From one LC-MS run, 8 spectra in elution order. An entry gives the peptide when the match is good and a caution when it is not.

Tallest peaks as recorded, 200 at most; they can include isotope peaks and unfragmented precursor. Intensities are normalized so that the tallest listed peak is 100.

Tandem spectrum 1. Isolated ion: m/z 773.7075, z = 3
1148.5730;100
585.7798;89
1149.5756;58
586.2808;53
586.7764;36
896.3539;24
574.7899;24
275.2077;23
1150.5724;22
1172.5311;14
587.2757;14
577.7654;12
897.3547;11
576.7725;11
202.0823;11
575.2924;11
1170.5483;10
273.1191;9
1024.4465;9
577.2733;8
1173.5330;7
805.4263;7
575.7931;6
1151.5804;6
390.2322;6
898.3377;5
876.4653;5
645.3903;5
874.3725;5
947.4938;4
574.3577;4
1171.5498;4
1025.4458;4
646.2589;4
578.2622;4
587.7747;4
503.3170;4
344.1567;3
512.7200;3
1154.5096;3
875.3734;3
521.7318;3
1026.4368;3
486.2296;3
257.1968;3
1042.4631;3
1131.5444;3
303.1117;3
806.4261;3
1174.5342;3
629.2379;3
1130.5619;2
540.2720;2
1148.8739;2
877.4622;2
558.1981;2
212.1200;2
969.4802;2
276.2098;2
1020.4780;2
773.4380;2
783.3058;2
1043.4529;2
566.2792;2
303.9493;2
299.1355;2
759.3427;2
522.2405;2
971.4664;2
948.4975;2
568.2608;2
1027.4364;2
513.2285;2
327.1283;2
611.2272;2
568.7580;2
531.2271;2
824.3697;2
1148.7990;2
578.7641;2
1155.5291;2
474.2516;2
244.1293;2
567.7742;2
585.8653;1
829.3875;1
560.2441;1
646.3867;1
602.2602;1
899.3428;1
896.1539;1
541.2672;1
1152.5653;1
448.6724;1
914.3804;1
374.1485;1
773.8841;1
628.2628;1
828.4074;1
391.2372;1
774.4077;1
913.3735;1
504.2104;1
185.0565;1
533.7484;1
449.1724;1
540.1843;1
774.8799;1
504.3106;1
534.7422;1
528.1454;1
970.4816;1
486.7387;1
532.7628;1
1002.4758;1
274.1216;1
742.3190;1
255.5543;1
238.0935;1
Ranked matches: no confident match

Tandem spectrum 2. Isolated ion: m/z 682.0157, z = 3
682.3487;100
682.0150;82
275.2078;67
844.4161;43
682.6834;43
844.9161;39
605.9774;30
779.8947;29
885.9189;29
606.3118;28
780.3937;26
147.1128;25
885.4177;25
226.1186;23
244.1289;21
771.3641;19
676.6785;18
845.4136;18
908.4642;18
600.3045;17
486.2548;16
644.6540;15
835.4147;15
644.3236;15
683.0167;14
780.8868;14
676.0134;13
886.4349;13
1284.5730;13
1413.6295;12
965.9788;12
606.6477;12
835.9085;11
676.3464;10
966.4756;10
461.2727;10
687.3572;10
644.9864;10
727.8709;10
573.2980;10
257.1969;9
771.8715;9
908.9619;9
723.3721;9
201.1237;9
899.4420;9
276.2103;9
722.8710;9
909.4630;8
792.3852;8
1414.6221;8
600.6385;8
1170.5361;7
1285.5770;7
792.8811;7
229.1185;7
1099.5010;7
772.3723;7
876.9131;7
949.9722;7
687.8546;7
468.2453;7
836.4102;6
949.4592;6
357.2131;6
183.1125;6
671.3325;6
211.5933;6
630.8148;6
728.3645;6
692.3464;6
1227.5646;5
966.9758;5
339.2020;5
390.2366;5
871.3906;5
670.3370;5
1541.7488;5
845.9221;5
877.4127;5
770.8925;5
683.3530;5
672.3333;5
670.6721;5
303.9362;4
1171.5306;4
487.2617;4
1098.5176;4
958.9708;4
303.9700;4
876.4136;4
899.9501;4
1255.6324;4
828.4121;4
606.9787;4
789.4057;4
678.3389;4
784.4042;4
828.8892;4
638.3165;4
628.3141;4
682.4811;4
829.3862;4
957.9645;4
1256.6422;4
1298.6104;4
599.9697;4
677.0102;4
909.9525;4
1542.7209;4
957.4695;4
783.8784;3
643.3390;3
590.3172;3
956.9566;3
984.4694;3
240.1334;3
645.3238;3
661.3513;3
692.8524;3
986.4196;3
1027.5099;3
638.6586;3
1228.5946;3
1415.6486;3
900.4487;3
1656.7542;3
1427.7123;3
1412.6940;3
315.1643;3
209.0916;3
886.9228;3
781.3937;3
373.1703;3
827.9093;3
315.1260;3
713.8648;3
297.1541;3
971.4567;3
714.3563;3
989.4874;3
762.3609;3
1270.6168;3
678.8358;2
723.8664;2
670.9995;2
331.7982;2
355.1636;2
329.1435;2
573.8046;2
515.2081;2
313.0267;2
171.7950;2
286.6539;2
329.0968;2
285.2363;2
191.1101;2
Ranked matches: no confident match

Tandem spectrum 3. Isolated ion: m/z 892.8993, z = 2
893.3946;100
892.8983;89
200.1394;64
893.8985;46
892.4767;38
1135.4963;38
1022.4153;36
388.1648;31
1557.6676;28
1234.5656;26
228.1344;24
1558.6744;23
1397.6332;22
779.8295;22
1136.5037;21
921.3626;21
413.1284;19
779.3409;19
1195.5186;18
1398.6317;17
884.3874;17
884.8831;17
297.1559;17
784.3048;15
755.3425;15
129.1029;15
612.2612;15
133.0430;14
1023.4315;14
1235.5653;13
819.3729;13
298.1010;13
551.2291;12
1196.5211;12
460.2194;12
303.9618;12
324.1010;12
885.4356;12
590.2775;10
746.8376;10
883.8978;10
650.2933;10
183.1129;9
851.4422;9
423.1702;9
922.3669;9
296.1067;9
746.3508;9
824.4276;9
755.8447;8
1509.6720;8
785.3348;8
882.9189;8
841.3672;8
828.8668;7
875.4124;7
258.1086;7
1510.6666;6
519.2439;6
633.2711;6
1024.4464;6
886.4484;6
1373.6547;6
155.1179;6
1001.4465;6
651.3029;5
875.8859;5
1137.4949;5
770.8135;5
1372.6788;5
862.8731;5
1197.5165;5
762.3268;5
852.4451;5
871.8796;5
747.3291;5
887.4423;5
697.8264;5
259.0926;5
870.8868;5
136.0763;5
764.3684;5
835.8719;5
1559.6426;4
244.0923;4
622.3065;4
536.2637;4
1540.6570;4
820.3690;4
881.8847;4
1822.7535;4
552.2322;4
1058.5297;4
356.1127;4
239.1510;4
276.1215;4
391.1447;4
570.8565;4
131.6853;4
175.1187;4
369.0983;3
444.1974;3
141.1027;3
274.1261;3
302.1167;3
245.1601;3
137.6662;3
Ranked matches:
1. NIC(+57.02)YVITHGDAKDQE plus a sodium ion in place of a proton (+21.982 Da), site not determined: 0.90
Marked peaks: imm. C(cam) at 133.0430, imm. Y at 136.0763, a2 at 200.1394, b2 at 228.1344, DQ internal at 244.0923, y2-H2O at 258.1086, y2-NH3 at 259.0926, y2 at 276.1215, C(+57.02)Y-CO internal at 296.1067, C(+57.02)Y internal at 324.1010, b3 at 388.1648, y3 at 391.1447, C(+57.02)YV internal at 423.1702, y4 at 519.2439, b4 at 551.2291, b4 isotope at 552.2322, y5 at 590.2775, a5 at 622.3065, b5-NH3 at 633.2711, b5 at 650.2933, b12++ at 697.8264, b6-NH3 at 746.3508, b13-NH3++ at 746.8376, b13++ at 755.3425, b13++ isotope at 755.8447, y13-NH3++ at 770.8135, y13++ at 779.3409, y7 at 784.3048, b14++ at 819.3729, y14++ at 835.8719, parent-H2O++ at 883.8978, parent-NH3++ at 884.3874, parent-NH3++ isotope at 884.8831, parent++ at 892.8983, parent++ isotope at 893.3946, parent++ 2nd isotope at 893.8985, y8 at 921.3626, y8 isotope at 922.3669, y9 at 1022.4153, b9 at 1058.5297, y10 at 1135.4963, y10 isotope at 1136.5037, b10 at 1195.5186, b10 isotope at 1196.5211, b10 2nd isotope at 1197.5165, y11 at 1234.5656, y11 isotope at 1235.5653, y12 at 1397.6332, y12 isotope at 1398.6317, b13 at 1509.6720, b13 isotope at 1510.6666, y13-NH3 at 1540.6570, y13 at 1557.6676, y13 isotope at 1558.6744

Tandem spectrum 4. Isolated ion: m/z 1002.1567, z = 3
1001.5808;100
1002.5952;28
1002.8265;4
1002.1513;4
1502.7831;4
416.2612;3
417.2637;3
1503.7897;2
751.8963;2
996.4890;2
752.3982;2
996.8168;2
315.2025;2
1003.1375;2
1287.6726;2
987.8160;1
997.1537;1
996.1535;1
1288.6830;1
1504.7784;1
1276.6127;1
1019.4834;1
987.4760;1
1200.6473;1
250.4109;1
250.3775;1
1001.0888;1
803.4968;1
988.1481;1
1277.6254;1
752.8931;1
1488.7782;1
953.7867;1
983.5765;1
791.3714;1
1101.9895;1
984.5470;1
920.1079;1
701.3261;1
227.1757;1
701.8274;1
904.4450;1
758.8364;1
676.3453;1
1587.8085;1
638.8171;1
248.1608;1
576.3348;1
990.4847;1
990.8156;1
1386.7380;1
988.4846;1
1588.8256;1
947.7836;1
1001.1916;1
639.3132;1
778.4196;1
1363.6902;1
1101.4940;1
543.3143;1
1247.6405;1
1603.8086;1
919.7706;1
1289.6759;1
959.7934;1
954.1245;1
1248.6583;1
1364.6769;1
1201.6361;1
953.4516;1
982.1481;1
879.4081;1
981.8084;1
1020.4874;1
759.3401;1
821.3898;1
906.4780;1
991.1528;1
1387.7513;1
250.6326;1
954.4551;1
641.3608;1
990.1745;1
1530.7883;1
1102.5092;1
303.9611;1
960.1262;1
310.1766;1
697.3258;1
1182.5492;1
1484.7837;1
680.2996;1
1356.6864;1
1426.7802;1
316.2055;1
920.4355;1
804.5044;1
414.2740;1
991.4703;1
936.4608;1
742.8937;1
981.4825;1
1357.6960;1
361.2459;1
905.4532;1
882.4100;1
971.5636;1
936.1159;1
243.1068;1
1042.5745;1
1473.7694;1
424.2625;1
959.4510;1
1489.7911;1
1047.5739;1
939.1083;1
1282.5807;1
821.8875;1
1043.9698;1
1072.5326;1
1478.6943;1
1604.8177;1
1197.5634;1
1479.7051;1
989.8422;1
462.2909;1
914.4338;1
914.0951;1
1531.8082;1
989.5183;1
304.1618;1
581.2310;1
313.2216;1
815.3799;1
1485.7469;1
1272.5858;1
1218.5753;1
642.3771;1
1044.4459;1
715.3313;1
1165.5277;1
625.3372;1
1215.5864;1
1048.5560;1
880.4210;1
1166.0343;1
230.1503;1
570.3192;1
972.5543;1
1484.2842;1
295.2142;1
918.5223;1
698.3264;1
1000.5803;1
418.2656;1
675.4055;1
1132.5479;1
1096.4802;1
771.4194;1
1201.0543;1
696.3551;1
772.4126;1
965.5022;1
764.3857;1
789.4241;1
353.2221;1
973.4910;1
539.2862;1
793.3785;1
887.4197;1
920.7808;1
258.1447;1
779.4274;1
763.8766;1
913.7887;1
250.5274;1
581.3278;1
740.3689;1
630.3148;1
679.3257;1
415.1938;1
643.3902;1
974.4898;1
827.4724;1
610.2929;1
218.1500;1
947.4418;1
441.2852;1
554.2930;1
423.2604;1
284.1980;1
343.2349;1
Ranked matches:
1. KALQEAHQQTLDDLQAEEDKVNTLTK with a calcium ion in place of two protons (+37.947 Da); the site is not settled: 0.90
Marked peaks: y2-H2O at 230.1503, y2 at 248.1608, b3-H2O at 295.2142, b3 at 313.2216, y3-H2O at 343.2349, y3 at 361.2459, b4 at 441.2852, y4 at 462.2909, b5 at 570.3192, y5 at 576.3348, b6 at 641.3608, y6 at 675.4055, b12++ at 701.3261, b12++ isotope at 701.8274, b13++ at 758.8364, b13++ isotope at 759.3401, b7 at 778.4196, b7 isotope at 779.4274, y7 at 803.4968, y7 isotope at 804.5044, b14++ at 815.3799, b15++ at 879.4081, b8 at 906.4780, y8 at 918.5223, y25+++ at 959.4510, y25+++ isotope at 959.7934, y25+++ 2nd isotope at 960.1262, parent-H2O+++ at 996.1535, parent-H2O+++ isotope at 996.4890, parent-H2O+++ 2nd isotope at 996.8168, parent-H2O+++ 3rd isotope at 997.1537, parent+++ at 1002.1513, b18++ at 1043.9698, y9 at 1047.5739, b19++ at 1101.4940, b19++ isotope at 1101.9895, b20++ at 1165.5277, b20++ isotope at 1166.0343, y20++ at 1182.5492, y11 at 1247.6405, y22++ at 1282.5807, y13 at 1488.7782, y13 isotope at 1489.7911, y14 at 1603.8086, y14 isotope at 1604.8177

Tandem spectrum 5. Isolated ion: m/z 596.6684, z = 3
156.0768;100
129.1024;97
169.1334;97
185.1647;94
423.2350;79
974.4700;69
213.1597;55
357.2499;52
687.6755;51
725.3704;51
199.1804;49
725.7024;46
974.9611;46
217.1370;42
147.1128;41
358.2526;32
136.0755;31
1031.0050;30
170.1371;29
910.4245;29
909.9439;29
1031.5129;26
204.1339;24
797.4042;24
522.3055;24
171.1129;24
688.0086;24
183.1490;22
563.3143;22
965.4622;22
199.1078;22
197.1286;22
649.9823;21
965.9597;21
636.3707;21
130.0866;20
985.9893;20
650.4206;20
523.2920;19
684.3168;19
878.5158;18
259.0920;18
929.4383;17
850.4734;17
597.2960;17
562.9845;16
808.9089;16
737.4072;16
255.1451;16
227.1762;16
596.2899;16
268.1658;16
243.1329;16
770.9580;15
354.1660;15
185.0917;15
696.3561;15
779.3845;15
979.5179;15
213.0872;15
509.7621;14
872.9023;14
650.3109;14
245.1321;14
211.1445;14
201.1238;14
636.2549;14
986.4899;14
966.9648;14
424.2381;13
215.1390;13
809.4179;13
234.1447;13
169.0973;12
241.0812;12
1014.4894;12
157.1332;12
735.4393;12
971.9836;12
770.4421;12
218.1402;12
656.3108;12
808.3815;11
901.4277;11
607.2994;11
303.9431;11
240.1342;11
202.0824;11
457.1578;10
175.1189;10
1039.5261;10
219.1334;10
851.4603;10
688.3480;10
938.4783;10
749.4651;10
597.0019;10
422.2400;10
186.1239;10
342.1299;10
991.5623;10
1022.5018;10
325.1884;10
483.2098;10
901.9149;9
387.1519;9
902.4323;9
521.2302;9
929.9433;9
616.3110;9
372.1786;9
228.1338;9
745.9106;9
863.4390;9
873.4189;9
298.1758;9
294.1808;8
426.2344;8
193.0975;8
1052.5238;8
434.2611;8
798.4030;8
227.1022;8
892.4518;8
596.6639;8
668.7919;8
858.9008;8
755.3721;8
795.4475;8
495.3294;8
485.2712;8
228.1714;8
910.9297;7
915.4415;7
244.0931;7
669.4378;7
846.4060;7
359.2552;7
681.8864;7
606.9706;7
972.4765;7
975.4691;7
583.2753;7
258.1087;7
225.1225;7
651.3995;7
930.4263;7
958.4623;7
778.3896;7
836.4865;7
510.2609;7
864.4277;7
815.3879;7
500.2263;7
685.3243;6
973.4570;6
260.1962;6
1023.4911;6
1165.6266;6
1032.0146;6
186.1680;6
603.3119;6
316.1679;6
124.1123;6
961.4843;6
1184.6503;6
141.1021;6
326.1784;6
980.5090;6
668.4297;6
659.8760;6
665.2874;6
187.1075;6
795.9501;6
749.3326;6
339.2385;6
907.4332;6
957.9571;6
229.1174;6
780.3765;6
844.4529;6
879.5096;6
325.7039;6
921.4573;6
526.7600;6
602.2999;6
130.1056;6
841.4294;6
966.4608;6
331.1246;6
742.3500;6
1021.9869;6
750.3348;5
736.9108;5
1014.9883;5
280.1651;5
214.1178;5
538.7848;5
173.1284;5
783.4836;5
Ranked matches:
1. TPVQEEIIEVKVPAVH: 0.99
Modifications: none; Calculated monoisotopic mass: 1786.9829 Da; Bond coverage: 14 of 15
Marked peaks: y1 at 156.0768, a2 at 171.1129, b2 at 199.1078, y2 at 255.1451, b3-H2O at 280.1651, b3 at 298.1758, y6++ at 325.7039, y3 at 326.1784, y4 at 423.2350, y4 isotope at 424.2381, b4 at 426.2344, y5 at 522.3055, y15+++ at 562.9845, y15+++ isotope at 563.3143, parent+++ at 596.6639, parent+++ isotope at 597.0019, y12++ at 681.8864, b6 at 684.3168, b6 isotope at 685.3243, y13-H2O++ at 736.9108, y13-NH3++ at 737.4072, y13++ at 745.9106, y7 at 749.4651, b7-NH3 at 780.3765, y14++ at 795.4475, y14++ isotope at 795.9501, b7 at 797.4042, b7 isotope at 798.4030, y8 at 878.5158, b9-NH3 at 1022.5018, b9 at 1039.5261

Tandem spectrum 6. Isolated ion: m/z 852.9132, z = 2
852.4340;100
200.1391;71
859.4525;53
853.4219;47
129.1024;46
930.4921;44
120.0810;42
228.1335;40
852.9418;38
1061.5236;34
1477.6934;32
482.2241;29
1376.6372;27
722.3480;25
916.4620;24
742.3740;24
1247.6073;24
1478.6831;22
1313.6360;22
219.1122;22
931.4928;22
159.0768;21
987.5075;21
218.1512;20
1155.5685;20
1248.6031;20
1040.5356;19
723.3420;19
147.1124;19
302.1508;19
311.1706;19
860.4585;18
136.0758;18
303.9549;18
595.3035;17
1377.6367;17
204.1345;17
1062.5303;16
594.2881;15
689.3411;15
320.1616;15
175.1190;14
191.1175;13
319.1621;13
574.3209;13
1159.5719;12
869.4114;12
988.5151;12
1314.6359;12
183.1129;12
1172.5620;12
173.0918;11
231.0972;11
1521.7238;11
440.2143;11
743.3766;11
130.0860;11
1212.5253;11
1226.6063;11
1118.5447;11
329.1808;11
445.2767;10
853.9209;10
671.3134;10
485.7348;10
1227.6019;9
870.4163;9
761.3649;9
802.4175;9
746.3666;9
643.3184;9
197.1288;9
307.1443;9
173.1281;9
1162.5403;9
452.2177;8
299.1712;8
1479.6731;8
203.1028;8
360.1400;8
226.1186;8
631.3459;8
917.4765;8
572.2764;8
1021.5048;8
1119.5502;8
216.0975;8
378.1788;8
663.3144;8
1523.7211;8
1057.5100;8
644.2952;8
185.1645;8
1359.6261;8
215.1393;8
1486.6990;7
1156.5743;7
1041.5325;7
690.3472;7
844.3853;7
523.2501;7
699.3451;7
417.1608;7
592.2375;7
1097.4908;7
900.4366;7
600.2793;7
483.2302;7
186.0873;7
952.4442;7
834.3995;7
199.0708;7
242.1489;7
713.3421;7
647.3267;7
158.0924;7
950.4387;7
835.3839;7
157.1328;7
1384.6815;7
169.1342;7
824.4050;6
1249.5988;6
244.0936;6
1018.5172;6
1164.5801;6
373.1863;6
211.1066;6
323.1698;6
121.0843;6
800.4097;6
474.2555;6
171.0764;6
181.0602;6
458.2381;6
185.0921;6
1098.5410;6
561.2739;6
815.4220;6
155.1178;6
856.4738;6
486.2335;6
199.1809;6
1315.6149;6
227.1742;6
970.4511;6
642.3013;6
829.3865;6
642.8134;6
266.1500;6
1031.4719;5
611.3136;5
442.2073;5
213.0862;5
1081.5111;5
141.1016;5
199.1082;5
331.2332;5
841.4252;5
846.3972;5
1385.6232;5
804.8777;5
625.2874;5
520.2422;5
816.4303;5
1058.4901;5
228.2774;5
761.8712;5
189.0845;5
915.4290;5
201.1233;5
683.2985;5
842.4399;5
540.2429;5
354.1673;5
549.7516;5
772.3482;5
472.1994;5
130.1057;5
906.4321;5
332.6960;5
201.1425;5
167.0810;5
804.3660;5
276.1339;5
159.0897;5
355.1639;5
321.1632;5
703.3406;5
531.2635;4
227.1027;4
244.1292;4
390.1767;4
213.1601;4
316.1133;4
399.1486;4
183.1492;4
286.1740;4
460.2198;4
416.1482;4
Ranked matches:
1. NLTEE(+57.02)MAGLDENIAK: 0.65
2. NLTEEM(+57.02)AGLDENIAK: 0.05
The peaks do not settle the modification site.
Marked peaks, taking the likeliest candidate: y1-H2O at 129.1024, y1-NH3 at 130.0860, y1-H2O isotope at 130.1057, y1 at 147.1124, a2 at 200.1391, y2-NH3 at 201.1233, a2 isotope at 201.1425, b2-NH3 at 211.1066, y2 at 218.1512, b2 at 228.1335, AGL internal at 242.1489, NIA internal at 299.1712, b3-H2O at 311.1706, b3 at 329.1808, y3 at 331.2332, TEE(+57.02)-H2O internal at 399.1486, TEE(+57.02) internal at 417.1608, b4-H2O at 440.2143, y4 at 445.2767, y10++ at 531.2635, y5 at 574.3209, b5 at 644.2952, y6 at 689.3411, y6 isotope at 690.3472, y7 at 802.4175, y8-H2O at 841.4252, y8-NH3 at 842.4399, parent-NH3++ at 844.3853, y8 at 859.4525, y8 isotope at 860.4585, y9 at 930.4921, y9 isotope at 931.4928, y10 at 1061.5236, y10 isotope at 1062.5303, y11 at 1247.6073, y11 isotope at 1248.6031, y11 2nd isotope at 1249.5988, y12-NH3 at 1359.6261, y12 at 1376.6372, y12 isotope at 1377.6367, y13 at 1477.6934

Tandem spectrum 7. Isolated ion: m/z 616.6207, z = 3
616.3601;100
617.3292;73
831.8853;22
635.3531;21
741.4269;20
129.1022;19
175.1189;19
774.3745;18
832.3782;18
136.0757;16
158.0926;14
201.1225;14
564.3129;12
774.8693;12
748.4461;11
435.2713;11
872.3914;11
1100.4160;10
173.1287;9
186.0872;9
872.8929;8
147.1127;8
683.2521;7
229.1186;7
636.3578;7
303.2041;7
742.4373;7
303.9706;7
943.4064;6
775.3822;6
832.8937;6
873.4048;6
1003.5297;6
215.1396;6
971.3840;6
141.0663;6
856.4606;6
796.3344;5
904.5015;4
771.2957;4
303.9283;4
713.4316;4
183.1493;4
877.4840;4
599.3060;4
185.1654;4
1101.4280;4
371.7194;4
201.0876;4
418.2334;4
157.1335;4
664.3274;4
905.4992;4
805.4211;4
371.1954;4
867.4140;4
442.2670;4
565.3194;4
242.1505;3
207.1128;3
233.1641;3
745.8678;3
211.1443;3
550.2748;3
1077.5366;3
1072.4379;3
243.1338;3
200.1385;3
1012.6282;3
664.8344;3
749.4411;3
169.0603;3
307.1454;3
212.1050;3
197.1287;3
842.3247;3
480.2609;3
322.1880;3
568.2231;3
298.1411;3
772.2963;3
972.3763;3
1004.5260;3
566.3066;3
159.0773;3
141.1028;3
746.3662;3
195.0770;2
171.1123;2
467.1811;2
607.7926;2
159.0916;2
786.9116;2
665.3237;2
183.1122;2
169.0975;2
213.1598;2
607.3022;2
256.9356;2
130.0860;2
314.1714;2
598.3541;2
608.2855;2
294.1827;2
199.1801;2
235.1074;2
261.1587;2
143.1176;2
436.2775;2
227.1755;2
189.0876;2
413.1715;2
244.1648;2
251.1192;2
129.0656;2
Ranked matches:
1. NADGYIDAEELAEIFR, carrying a sodium ion in place of a proton (+21.982 Da) at an undetermined site: 0.90
Marked peaks: imm. Y at 136.0757, a2 at 158.0926, b2-NH3 at 169.0603, y1 at 175.1189, b2 at 186.0872, AE internal at 201.0876, EL-CO internal at 215.1396, IF-CO internal at 233.1641, EL internal at 243.1338, IF internal at 261.1587, ELA internal at 314.1714, y2 at 322.1880, y3 at 435.2713, y3 isotope at 436.2775, y4 at 564.3129, y4 isotope at 565.3194, y10++ at 607.7926, y5 at 635.3531, y5 isotope at 636.3578, y11++ at 664.3274, y11++ isotope at 664.8344, y12++ at 745.8678, y12++ isotope at 746.3662, y6 at 748.4461, b7 at 771.2957, b7 isotope at 772.2963, y13++ at 774.3745, y13++ isotope at 774.8693, y14++ at 831.8853, b8 at 842.3247, y15++ at 867.4140, y7 at 877.4840, b9 at 971.3840, y9 at 1077.5366, b10 at 1100.4160, b10 isotope at 1101.4280

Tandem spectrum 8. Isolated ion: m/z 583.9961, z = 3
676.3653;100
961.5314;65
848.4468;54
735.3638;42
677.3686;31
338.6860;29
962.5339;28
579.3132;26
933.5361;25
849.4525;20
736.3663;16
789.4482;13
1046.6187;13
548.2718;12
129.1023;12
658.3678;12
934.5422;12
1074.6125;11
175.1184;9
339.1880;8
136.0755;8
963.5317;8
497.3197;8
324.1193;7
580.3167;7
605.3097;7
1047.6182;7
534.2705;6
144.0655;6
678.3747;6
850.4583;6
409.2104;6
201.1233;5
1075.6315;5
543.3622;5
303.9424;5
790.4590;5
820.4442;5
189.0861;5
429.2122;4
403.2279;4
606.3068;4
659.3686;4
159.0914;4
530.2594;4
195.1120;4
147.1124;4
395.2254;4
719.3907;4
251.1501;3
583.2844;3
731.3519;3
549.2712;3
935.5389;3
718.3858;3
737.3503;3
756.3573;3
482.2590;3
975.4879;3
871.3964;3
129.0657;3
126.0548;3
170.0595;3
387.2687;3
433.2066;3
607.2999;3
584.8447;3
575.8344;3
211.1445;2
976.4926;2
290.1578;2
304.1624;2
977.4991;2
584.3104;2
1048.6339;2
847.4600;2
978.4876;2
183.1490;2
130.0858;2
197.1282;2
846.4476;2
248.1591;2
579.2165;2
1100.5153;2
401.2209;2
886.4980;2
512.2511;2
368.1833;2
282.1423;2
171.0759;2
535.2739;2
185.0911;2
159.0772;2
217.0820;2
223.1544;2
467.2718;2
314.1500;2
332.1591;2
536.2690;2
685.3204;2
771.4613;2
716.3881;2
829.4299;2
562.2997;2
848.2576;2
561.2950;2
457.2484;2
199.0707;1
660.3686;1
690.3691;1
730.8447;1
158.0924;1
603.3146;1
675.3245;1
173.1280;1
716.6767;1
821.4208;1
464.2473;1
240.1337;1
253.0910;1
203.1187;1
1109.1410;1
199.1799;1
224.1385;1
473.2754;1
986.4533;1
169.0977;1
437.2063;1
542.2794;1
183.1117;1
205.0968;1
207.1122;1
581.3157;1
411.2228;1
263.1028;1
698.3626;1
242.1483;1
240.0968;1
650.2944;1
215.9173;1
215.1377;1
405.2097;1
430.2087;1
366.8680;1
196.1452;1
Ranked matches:
1. ASINVLDLIIPPSFTK with a sodium ion in place of a proton (+21.982 Da); the site is not settled: 0.90
Marked peaks: y1-H2O at 129.1023, y1-NH3 at 130.0858, y1 at 147.1124, b2 at 159.0772, SI-CO internal at 173.1280, SI-H2O internal at 183.1117, IP-CO internal at 183.1490, PS internal at 185.0911, PP internal at 195.1120, SI internal at 201.1233, IP internal at 211.1445, y2 at 248.1591, PPS internal at 282.1423, y5++ at 290.1578, PSF-H2O internal at 314.1500, PSF internal at 332.1591, y6++ at 338.6860, y6++ isotope at 339.1880, y3 at 395.2254, PPSF internal at 429.2122, PSFT internal at 433.2066, y4-H2O at 464.2473, y4 at 482.2590, PPSFT internal at 530.2594, y5 at 579.3132, y5 isotope at 580.3167, y5 2nd isotope at 581.3157, y6 at 676.3653, y6 isotope at 677.3686, y6 2nd isotope at 678.3747, b7 at 735.3638, b7 isotope at 736.3663, y7 at 789.4482, b8 at 848.4468, b8 isotope at 849.4525, b8 2nd isotope at 850.4583, a9 at 933.5361, a9 isotope at 934.5422, a9 2nd isotope at 935.5389, b9 at 961.5314, b9 isotope at 962.5339, b9 2nd isotope at 963.5317, a10 at 1046.6187, a10 isotope at 1047.6182, b10 at 1074.6125

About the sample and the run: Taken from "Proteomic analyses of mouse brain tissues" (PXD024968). The sample was prepared from Mus musculus. Peptides were produced with trypsin as the protease. Precursors were fragmented using HCD; instrument: Q Exactive HF.